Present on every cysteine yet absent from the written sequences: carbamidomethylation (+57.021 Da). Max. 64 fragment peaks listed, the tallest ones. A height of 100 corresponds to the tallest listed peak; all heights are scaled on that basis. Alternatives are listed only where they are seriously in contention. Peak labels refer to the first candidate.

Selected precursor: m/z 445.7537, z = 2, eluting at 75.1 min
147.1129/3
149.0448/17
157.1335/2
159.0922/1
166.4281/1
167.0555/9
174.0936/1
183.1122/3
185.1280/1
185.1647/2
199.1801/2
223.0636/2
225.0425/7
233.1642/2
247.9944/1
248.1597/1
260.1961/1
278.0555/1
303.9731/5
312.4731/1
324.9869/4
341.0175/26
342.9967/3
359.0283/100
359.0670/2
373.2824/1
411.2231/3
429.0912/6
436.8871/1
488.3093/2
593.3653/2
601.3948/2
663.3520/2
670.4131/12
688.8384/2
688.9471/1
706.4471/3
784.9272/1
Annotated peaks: 147.1129 -> y1; 601.3948 -> y5; 488.3093 -> y4; 260.1961 -> y2; 373.2824 -> y3
Proposed peptide: MTGLDLLK (strong)
Modified residues: none
Molecular formula: C39H71N9O12S
Calculated monoisotopic mass: 889.4943 Da
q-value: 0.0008
Precursor neutral mass: 889.493 Da
Order not fixed by the main ion series: M1-G3

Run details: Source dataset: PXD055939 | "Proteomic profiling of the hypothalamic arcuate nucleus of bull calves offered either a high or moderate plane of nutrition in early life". The sample comes from Bos taurus. Experimental condition: material: hypothalamic arcuate nucleus. Protease: trypsin. Fragment spectra were generated by HCD and measured on Q Exactive HF.